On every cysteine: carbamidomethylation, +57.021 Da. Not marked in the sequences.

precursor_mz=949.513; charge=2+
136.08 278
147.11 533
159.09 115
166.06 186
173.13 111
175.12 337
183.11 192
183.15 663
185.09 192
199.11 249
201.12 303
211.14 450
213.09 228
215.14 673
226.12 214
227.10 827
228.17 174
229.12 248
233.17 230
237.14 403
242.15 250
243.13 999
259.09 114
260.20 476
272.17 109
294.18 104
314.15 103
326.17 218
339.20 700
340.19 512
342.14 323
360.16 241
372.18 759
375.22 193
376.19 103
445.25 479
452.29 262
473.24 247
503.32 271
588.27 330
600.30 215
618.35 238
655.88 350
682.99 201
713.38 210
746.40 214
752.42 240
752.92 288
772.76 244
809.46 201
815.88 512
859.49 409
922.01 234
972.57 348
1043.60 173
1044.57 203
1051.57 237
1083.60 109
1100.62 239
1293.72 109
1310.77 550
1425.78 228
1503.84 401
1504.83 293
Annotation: [(147.11, "y1"), (260.20, "y2"), (375.22, "y3"), (503.32, "y4"), (618.35, "y5"), (746.40, "y6"), (859.49, "y7"), (972.57, "y8"), (1100.62, "y9"), (1310.77, "y11"), (655.88, "y11++"), (1425.78, "y12"), (213.09, "b2"), (360.16, "b3"), (473.24, "b4"), (588.27, "b5"), (1083.60, "y9-NH3"), (1293.72, "y11-NH3"), (342.14, "b3-H2O"), (185.09, "a2"), (326.17, "internal-IDP"), (339.20, "internal-PLQ"), (376.19, "internal-FID"), (452.29, "internal-PLQL")]
Leading candidate: (pyro)-QTFIDPLQLLQDKDLK
Probability correct: 99%
Other possibilities: none found
Chemical formula: C87H140N20O27; Bond coverage: 13 of 15; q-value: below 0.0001; Observed mass: 1897.011 Da

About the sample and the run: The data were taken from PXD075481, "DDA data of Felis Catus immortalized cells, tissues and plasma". The sample was sourced from Felis catus. Conditions of this sample: material: brain tissue; health: healthy. Enzyme: trypsin. Instrument: Q Exactive HF; fragmentation: HCD.